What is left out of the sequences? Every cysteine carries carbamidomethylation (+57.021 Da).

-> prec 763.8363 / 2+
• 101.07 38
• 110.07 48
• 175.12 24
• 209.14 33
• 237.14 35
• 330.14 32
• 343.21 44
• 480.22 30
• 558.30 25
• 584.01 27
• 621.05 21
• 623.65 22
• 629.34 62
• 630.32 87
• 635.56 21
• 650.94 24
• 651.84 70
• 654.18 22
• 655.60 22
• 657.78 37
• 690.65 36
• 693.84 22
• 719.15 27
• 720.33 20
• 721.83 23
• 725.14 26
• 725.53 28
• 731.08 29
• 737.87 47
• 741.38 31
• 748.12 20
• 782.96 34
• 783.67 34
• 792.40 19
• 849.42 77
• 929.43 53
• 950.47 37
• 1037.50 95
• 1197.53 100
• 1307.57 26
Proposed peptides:
1. NSQCSTGYATNPAR	99%
Mods: only the fixed ones
Formula: C60H95N21O24S
Precursor error: +0.1 ppm
Cleavages seen: 9 of 13
Measured neutral mass: 1525.658 Da
Residues the ladder does not order: N1-Q3, T10-N11, P12-A13
Matched peaks:
• 101.07 38 (immonium Q)
• 110.07 48 (unassigned)
• 175.12 24 (y1+)
• 209.14 33 (unassigned)
• 237.14 35 (unassigned)
• 330.14 32 (b3+)
• 343.21 44 (y3+)
• 480.22 30 (unassigned)
• 558.30 25 (y5+)
• 584.01 27 (unassigned)
• 621.05 21 (unassigned)
• 623.65 22 (unassigned)
• 629.34 62 (y6+)
• 630.32 87 (unassigned)
• 635.56 21 (unassigned)
• 650.94 24 (unassigned)
• 651.84 70 (unassigned)
• 654.18 22 (unassigned)
• 655.60 22 (unassigned)
• 657.78 37 (unassigned)
• 690.65 36 (unassigned)
• 693.84 22 (unassigned)
• 719.15 27 (unassigned)
• 720.33 20 (unassigned)
• 721.83 23 (unassigned)
• 725.14 26 (unassigned)
• 725.53 28 (unassigned)
• 731.08 29 (unassigned)
• 737.87 47 (unassigned)
• 741.38 31 (unassigned)
• 748.12 20 (unassigned)
• 782.96 34 (unassigned)
• 783.67 34 (unassigned)
• 792.40 19 (y7+)
• 849.42 77 (y8+)
• 929.43 53 (unassigned)
• 950.47 37 (y9+)
• 1037.50 95 (y10+)
• 1197.53 100 (y11+)
• 1307.57 26 (y12-H2O+)

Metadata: This one is from Trypanosoma brucei. The sample: material: cells; time: bloodstream form. The enzyme used for digestion was trypsin. Measurements were performed with Q Exactive as the instrument. Note that fragments of known charge are reported as if singly charged.